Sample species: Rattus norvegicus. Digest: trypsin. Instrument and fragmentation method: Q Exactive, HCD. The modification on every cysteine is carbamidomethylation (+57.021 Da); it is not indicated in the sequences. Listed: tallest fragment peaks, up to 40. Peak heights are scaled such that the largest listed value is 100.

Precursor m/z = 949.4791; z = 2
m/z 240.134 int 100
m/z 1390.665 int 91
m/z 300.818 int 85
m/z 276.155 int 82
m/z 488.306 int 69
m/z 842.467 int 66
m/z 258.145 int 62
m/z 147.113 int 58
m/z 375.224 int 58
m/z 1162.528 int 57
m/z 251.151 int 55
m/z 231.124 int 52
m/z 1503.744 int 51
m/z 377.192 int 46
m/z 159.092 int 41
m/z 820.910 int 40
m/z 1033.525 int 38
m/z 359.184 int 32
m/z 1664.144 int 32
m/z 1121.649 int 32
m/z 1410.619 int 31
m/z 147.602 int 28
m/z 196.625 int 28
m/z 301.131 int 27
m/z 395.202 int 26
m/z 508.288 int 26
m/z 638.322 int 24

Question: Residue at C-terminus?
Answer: Lysine (K)

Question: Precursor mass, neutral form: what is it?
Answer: 1896.944 Da, from (m/z − 1.00728) × 2.

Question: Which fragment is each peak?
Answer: {"147.11": "y1", "276.16": "y2", "375.22": "y3", "488.31": "y4", "1033.53": "y8", "638.32": "y10 2+", "1390.67": "y11", "1503.74": "y12", "820.91": "y13 2+", "258.15": "b2", "395.20": "b3", "508.29": "b4", "240.13": "b2-H2O", "377.19": "b3-H2O", "251.15": "int. HL", "301.13": "int. NW", "159.09": "immonium W"}

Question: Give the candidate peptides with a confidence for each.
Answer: EKHLDLENNWMLVEK
P(correct): 0.99
Alternatives: -